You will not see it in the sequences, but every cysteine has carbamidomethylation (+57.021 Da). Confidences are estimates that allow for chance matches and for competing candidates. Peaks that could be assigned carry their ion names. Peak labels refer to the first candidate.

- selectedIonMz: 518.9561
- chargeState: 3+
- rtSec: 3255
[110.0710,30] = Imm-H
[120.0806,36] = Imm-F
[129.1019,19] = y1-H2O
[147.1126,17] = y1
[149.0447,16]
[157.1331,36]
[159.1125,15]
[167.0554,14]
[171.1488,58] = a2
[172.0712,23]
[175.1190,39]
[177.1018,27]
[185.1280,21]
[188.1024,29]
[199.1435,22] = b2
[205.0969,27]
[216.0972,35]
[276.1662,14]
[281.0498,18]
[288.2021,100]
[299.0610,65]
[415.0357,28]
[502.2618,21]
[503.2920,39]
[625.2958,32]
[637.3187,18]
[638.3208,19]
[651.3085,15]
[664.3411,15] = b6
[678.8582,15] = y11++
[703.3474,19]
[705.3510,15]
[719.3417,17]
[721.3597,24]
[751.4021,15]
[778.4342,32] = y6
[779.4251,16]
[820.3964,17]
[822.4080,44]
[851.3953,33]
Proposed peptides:
* VVVNHDIPFHHIK (0.90)
Chemical formula: C73H111N21O17; Theoretical neutral mass: 1553.8467 Da; Intensity explained: 22%; Backbone bonds with an ion: 4 of 12; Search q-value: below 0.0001; Order not fixed by the main ion series: V3-D6, P8-I12

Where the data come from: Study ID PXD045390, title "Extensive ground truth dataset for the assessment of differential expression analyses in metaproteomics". Enzyme used for proteolysis: trypsin. Note that the data were acquired on Orbitrap Exploris 480 with HCD fragmentation.